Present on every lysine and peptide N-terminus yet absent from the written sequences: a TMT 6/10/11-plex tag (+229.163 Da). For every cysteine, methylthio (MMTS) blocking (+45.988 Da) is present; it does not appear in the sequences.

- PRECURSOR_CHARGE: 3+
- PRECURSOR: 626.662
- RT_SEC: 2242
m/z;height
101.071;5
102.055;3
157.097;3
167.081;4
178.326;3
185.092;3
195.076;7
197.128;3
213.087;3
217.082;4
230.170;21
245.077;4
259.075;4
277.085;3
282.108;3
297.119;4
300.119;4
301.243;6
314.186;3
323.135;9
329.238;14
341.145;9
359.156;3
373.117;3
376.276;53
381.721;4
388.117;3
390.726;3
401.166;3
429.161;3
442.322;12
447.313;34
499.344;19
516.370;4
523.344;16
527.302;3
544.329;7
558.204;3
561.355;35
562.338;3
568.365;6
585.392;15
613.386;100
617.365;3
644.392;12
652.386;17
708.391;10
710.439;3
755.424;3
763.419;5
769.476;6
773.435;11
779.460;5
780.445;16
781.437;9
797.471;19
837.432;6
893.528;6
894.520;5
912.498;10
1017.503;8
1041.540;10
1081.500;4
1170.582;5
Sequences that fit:
#1 VLGNPSN(+0.98)EEM(+15.99)NAK: 99%
Modified residues: deamidation on N7 and oxidation on M10 | Elemental formula: C73[13C]8H134N18[15N]2O28S | Backbone bonds with an ion: 12 of 12 | Organism: Mus musculus | Neutral mass: 1876.964 Da | Order taken from the database: none
Fragment annotation:
102.055: immonium E
157.097: internal-PS-CO
167.081: internal-PS-H2O
185.092: internal-PS
217.082: internal-N(+0.98)E-CO
230.170: cleaved tag
245.077: internal-N(+0.98)E
259.075: internal-EM(+15.99)-H2O
277.085: internal-EM(+15.99)
282.108: internal-PSN(+0.98)-H2O
300.119: internal-PSN(+0.98)
301.243: a1+
329.238: b1+
376.276: y1+
429.161: internal-PSN(+0.98)E
442.322: b2+
447.313: y2+
499.344: b3+
544.329: y3-NH3+
558.204: internal-PSN(+0.98)EE
561.355: y3+
585.392: a4+
613.386: b4+
644.392: y4-CH4SO+
708.391: y4+
710.439: b5+
769.476: a6+
773.435: y5-CH4SO+
779.460: b6-H2O+
780.445: b6-NH3+
797.471: b6+
837.432: y5+
912.498: b7+
1017.503: y7-CH4SO+
1041.540: b8+
1081.500: y7+
1170.582: b9+

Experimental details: The sample is from Mus musculus. The sample: strain: C57BL/6J; material: quadriceps muscle; extract: TiO2 phosphopeptide enrichment (acetyl-lysine flow-through); sex: male; mixed groups: young, aged, aged + Corylin, pooled reference. The digesting enzyme was trypsin. Data acquired on Orbitrap Fusion Lumos.